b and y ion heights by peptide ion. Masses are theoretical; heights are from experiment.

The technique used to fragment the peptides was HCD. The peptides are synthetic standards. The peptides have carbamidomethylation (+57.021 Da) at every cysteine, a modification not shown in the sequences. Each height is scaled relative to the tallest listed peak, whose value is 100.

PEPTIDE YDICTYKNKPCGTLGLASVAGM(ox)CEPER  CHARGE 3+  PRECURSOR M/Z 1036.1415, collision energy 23
175.119 | 13 y1
279.098 | 24 b2
392.182 | 13 b3
401.214 | 38 y3
530.257 | 12 y4
552.212 | 9 b4
642.308 | 6 b10²⁺
653.260 | 8 b5
690.288 | 18 y5
801.358 | 10 b13²⁺
816.323 | 10 b6
837.323 | 8 y6
857.900 | 26 b14²⁺
886.411 | 8 b15²⁺
894.344 | 81 y7
942.953 | 41 b16²⁺
960.934 | 26 y18²⁺
965.382 | 100 y8
978.471 | 33 b17²⁺
1021.987 | 10 b18²⁺
1064.450 | 28 y9
1071.522 | 39 b19²⁺
1082.003 | 15 y20²⁺
1107.040 | 27 b20²⁺
1146.051 | 12 y21²⁺
1151.482 | 61 y10
1186.556 | 22 b9
1222.519 | 53 y11
1227.582 | 7 y22²⁺
1335.603 | 11 y12
1353.605 | 8 b24²⁺
1392.625 | 27 y13
1505.709 | 7 y14

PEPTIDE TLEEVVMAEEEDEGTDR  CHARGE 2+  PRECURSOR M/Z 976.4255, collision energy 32
175.119 | 21 y1
215.139 | 43 b2
290.146 | 6 y2
344.182 | 28 b3
391.194 | 2 y3
448.215 | 26 y4
473.224 | 59 b4
572.293 | 42 b5
577.258 | 34 y5
671.361 | 20 b6
692.285 | 22 y6
802.401 | 4 b7
821.327 | 19 y7
873.439 | 5 b8
950.370 | 38 y8
1079.412 | 53 y9
1150.449 | 85 y10
1281.490 | 100 y11
1380.558 | 75 y12
1479.627 | 14 y13
1608.669 | 4 y14

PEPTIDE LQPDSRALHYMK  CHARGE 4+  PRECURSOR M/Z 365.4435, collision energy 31
147.113 | 100 y1
242.150 | 37 b2
278.153 | 46 y2
289.641 | 12 y4²⁺
335.848 | 25 y8³⁺
340.186 | 3 b9³⁺
374.190 | 4 y9³⁺
406.541 | 50 y10³⁺
441.217 | 36 y3
459.753 | 3 y7²⁺
503.269 | 51 y8²⁺
560.782 | 90 y9²⁺
578.276 | 17 y4
762.397 | 5 y6

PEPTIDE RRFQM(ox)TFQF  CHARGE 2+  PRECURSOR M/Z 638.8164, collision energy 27
166.086 | 35 y1
294.145 | 38 y2
313.210 | 19 b2
368.190 | 9 b5²⁺
418.713 | 17 b6²⁺
441.213 | 10 y3
492.248 | 30 b7²⁺
556.277 | 100 b8²⁺
588.336 | 8 b4
817.355 | 7 y6
964.423 | 7 y7

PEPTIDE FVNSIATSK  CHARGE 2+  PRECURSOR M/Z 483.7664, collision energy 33
147.113 | 19 y1
234.145 | 13 y2
247.144 | 17 b2
335.193 | 22 y3
361.187 | 2 b3
406.230 | 32 y4
519.314 | 10 y5
606.346 | 21 y6
720.389 | 100 y7
819.457 | 19 y8

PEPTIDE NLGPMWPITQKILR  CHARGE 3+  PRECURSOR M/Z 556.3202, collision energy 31
175.119 | 6 y1
228.134 | 34 b2
285.156 | 7 b3
288.203 | 4 y2
379.748 | 3 y6²⁺
401.287 | 4 y3
484.816 | 41 y8²⁺
529.382 | 5 y4
577.856 | 38 y9²⁺
643.376 | 7 y10²⁺
657.441 | 5 y5
691.902 | 22 y11²⁺
720.413 | 55 y12²⁺
758.488 | 13 y6
776.955 | 1 y13²⁺
871.572 | 6 y7
968.625 | 100 y8
1154.704 | 7 y9
1285.745 | 2 y10

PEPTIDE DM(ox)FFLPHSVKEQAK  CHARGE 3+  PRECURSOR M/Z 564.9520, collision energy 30
147.113 | 16 y1
218.150 | 3 y2
263.070 | 47 b2
395.227 | 4 y7²⁺
410.138 | 14 b3
463.756 | 21 y8²⁺
475.251 | 4 y4
512.283 | 97 y9²⁺
557.206 | 2 b4
568.825 | 29 y10²⁺
603.346 | 5 y5
642.359 | 42 y11²⁺
702.414 | 6 y6
715.893 | 100 y12²⁺
789.446 | 19 y7
926.505 | 5 y8
1023.558 | 19 y9

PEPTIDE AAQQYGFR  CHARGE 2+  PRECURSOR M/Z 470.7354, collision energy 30
136.074 | 18 imm(Y)
143.081 | 43 b2
175.119 | 27 y1
271.140 | 13 b3
271.640 | 4 y4²⁺
322.187 | 12 y2
379.209 | 71 y3
399.698 | 4 y6²⁺
542.272 | 97 y4
670.331 | 100 y5
798.389 | 53 y6
869.426 | 6 y7